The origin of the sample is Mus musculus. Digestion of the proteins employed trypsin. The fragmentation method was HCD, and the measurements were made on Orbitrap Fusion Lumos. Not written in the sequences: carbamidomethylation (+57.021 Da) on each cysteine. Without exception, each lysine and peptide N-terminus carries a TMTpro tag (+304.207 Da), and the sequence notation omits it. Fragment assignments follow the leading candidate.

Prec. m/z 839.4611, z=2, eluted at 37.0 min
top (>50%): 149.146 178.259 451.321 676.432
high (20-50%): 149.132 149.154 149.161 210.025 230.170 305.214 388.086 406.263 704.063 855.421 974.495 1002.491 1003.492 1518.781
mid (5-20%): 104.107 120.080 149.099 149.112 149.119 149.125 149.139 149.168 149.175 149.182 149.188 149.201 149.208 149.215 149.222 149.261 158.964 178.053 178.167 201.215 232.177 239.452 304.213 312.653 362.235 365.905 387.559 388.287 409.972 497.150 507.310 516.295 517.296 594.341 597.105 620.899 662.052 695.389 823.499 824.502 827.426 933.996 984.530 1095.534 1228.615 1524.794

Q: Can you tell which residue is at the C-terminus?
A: Lysine, K.

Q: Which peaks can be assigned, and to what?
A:
120.080  Imm-F
305.214  whole tag
406.263  b1
451.321  y1
507.310  b2
594.341  b3
676.432  y3
695.389  b4
823.499  y4
824.502  y4 isotope
827.426  a5
855.421  b5
974.495  a6
1002.491  b6
1003.492  b6 isotope

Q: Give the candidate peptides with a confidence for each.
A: TTSTCFPQK - 0.99